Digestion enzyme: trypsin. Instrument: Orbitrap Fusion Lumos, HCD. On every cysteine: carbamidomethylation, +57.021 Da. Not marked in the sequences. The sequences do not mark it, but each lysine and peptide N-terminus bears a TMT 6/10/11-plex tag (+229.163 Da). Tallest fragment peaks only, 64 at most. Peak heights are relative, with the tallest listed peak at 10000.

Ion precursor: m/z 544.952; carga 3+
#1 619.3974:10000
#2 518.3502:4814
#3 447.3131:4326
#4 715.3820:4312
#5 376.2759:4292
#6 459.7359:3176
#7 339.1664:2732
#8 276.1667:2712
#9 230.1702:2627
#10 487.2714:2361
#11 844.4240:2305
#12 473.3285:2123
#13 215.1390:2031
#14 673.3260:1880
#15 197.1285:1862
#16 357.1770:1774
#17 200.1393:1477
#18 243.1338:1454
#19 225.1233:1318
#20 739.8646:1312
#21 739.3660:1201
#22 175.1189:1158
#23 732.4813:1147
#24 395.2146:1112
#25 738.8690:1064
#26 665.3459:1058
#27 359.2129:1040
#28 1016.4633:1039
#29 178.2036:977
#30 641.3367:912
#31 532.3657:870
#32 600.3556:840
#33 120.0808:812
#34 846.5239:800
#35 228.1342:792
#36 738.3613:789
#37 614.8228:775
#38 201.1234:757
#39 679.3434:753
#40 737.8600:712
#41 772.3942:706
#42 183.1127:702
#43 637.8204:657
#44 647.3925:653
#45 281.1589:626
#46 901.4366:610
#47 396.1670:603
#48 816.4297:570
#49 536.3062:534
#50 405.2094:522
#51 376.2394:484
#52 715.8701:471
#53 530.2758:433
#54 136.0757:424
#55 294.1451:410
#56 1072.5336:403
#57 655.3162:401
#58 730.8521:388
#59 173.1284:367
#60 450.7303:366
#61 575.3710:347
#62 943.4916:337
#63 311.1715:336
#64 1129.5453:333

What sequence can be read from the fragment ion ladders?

The precursor's neutral mass is 1631.834 Da, given m/z 544.952 and charge 3+.

y series from the C-terminal end, starting value H2O + H+ (19.018):
y1 175.1189: +156.1011 = R
y2 276.1667: +101.0478 = T
y3 405.2094: +129.0427 = E
Remaining mass between the last y ion and MH+: 1227.63 = unidentified residues

b series (read from the N-terminus; start 1.007, a proton):
b1 359.2129: +358.2056 = E with the terminal +229.16
b2 487.2714: +128.0585 = Q
b3 600.3556: +113.0842 = L/I
b4 715.3820: +115.0264 = D
b5 844.4240: +129.0420 = E
b6 943.4916: +99.0676 = V
b7 1072.5336: +129.0420 = E

Across the two ladders, b 1072.5336 to the complement of y 405.2094: 156.11 = R

The peptide that matches is EQLDEVERETR, with a calculated mass of 1631.832 Da. Telling L from I takes more than these masses.

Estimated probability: 99%
Ions assigned:
mz,ion
175.1189,y(1)
230.1702,cleaved tag
276.1667,y(2)
281.1589,y(4)(2+)
357.1770,int. QLD
359.2129,b(1)
395.2146,y(6)(2+)
405.2094,y(3)
450.7303,y(7)-H2O(2+)
459.7359,y(7)(2+)
487.2714,b(2)
600.3556,b(3)
614.8228,b(8)(2+)
637.8204,y(10)(2+)
673.3260,y(5)-NH3
679.3434,b(9)(2+)
715.3820,b(4)
772.3942,y(6)-NH3
816.4297,a(5)
844.4240,b(5)
901.4366,y(7)-NH3
943.4916,b(6)
1016.4633,y(8)-NH3
1072.5336,b(7)
1129.5453,y(9)-NH3